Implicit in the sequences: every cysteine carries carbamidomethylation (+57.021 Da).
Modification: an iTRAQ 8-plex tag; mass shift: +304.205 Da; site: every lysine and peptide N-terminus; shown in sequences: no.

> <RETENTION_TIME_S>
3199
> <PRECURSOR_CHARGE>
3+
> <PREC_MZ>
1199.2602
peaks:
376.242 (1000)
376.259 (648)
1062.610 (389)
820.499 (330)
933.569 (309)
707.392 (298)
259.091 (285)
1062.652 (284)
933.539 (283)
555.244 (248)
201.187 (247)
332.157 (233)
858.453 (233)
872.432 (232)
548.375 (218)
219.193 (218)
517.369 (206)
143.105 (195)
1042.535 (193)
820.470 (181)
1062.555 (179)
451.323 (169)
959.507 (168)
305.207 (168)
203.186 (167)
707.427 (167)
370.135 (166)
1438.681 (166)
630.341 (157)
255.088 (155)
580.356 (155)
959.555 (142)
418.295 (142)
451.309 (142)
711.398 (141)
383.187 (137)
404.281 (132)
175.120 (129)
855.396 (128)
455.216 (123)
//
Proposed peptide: APYALLEPGLDGNGGTIVDSGSTFTFMEK
Confidence: probable, 90%
PTMs: only the fixed ones
Formula: C147[13C]14H251N37[15N]2O51S
Precursor neutral mass: 3594.759 Da
Stretches of unproven order: P2-A4, P8-F24
Peak identities: internal PYA at 332.157; b1 at 376.242; y1 at 451.323; y2 at 580.356; b4 at 707.392; y3 at 711.398; b5 at 820.499; y4 at 858.453; b6 at 933.569; y5 at 959.507; b7 at 1062.610

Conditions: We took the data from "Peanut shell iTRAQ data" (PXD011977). Source species: Arachis hypogaea. Experimental condition: run type: fraction series; material: shell; extract: high-pH reversed-phase peptide fraction; itraq channels: mixed treatment conditions. The peptides come from proteins digested with trypsin. The data come from TripleTOF 5600.